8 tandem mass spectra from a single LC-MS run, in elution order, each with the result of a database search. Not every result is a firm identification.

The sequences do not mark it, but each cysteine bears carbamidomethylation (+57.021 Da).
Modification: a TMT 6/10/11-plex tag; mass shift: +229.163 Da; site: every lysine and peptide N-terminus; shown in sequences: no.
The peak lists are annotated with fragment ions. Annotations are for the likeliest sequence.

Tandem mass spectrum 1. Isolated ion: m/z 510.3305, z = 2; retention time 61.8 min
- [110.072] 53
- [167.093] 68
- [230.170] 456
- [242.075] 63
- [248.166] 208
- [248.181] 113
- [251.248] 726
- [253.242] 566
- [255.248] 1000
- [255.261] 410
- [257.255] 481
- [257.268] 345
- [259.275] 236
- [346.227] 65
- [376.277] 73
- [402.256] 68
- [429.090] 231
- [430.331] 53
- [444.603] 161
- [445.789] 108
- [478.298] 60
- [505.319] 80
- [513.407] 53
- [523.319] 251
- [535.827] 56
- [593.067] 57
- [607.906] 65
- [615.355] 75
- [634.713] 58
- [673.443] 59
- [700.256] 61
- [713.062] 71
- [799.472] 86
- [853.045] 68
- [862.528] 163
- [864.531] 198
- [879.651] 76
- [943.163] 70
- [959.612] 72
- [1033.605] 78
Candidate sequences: no peptide assigned

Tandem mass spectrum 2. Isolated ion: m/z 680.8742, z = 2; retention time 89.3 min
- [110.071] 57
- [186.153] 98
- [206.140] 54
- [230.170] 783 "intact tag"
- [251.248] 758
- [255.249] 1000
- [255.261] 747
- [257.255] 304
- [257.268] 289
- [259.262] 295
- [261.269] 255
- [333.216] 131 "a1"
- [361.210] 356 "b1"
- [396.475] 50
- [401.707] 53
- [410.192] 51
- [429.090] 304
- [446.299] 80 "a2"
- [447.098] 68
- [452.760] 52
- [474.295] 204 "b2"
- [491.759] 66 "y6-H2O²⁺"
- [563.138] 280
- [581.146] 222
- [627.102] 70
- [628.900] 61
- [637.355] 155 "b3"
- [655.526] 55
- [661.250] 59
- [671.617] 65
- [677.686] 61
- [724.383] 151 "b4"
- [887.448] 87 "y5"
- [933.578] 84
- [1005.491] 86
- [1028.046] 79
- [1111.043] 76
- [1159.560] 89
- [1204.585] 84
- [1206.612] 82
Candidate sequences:
- MLYSTCK: 0.65

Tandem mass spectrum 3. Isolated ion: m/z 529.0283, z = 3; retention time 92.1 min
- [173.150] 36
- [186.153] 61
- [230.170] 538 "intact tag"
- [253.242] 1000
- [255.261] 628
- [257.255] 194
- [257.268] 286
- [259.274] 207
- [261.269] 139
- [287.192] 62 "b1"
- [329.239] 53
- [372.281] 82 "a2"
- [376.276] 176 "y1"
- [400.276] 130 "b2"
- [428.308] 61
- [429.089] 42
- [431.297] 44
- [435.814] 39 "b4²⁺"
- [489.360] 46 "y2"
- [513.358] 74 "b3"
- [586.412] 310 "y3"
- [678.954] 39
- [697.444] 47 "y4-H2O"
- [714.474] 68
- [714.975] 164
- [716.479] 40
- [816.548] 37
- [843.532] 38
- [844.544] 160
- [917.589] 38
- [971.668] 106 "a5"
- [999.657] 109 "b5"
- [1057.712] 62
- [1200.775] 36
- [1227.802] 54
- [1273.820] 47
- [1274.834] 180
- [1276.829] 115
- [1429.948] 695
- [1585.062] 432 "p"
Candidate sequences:
- GLIKEPLK: 0.98
Chemical formula: C66[13C]12H136N13[15N]3O17; Source protein: Serpin peptidase inhibitor, clade D (heparin cofactor), member 1 (A0A3Q2EFC6)

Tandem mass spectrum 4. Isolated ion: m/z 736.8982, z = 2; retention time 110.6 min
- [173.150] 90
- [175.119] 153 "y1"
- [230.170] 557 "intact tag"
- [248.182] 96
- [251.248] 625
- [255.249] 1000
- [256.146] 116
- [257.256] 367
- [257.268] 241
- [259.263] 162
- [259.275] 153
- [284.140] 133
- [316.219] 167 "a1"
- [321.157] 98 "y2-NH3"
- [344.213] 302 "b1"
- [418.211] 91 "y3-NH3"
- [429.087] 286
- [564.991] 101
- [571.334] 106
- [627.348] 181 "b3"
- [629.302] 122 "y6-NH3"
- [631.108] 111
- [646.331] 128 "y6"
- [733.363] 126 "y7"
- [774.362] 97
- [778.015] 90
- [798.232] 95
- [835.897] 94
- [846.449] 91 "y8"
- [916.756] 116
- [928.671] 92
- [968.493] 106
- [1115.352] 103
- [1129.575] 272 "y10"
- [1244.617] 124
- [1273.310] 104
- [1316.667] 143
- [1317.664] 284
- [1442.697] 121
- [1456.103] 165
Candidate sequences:
- NPWLSGPGPYR: 0.90
Chemical formula: C66[13C]4H102N17[15N]O17; Source protein: C-type lectin domain family 4 member A-like (A0A3Q2GC08)

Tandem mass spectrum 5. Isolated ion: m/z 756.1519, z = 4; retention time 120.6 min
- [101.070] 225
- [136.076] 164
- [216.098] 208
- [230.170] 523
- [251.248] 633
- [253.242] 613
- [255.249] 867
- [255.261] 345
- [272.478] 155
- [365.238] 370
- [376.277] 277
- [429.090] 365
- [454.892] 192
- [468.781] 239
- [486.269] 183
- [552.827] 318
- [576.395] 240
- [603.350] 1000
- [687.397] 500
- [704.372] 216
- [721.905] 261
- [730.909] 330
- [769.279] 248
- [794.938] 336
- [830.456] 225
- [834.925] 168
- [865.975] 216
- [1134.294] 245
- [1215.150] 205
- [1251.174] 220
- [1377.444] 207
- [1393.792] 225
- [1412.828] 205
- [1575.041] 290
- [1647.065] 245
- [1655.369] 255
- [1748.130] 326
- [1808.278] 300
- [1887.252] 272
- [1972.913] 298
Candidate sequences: no confident match

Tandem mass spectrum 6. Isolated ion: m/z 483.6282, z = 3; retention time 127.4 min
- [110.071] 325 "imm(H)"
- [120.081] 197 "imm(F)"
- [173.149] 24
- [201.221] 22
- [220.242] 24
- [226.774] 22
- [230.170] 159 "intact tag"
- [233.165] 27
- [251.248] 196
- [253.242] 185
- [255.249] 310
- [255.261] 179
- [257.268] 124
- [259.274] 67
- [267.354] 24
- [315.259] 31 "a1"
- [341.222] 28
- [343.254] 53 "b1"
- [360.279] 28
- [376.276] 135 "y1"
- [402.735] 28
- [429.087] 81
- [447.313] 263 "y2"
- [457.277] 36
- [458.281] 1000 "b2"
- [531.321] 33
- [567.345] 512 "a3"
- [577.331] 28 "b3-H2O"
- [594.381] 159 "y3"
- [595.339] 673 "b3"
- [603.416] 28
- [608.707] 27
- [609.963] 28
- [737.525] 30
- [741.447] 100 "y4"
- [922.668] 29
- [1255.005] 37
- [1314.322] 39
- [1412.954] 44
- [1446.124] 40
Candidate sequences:
- LDHIFFAK: 0.98
Chemical formula: C65[13C]8H111N13[15N]2O15; Source protein: Ubiquitin carboxyl-terminal hydrolase (A0A3Q2D613)

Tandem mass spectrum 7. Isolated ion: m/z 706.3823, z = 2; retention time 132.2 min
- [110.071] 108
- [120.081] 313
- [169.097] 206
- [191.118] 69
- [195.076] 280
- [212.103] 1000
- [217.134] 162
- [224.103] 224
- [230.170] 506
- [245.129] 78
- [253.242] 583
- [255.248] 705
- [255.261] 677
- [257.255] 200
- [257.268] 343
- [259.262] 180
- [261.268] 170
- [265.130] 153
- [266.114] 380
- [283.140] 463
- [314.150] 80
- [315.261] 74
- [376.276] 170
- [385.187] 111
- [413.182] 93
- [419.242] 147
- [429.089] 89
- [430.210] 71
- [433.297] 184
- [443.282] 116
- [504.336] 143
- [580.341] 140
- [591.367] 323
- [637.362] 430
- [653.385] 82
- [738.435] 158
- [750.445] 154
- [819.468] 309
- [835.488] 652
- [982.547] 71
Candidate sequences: none found

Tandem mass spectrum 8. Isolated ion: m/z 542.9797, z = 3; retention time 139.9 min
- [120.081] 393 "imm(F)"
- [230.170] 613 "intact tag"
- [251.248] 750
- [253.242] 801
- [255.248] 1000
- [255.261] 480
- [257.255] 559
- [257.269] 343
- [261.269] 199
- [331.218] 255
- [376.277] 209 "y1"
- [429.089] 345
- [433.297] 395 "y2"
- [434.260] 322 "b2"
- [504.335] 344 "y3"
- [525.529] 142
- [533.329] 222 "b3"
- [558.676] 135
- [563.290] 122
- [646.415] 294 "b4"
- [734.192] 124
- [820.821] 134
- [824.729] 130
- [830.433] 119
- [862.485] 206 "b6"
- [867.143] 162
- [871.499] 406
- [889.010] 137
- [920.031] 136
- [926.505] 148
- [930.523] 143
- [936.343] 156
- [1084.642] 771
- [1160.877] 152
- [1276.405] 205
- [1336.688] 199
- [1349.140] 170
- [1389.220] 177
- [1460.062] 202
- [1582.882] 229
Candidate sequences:
- FGVLTDNFAGK: 0.95
Chemical formula: C70[13C]8H121N15[15N]2O20; Source protein: Amidophosphoribosyltransferase (A0A3Q2FSJ9)

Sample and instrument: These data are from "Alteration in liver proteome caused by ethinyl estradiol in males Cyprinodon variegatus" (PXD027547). Taxon: Cyprinodon variegatus. The digest was prepared with trypsin. MS instrument: LTQ Orbitrap Elite.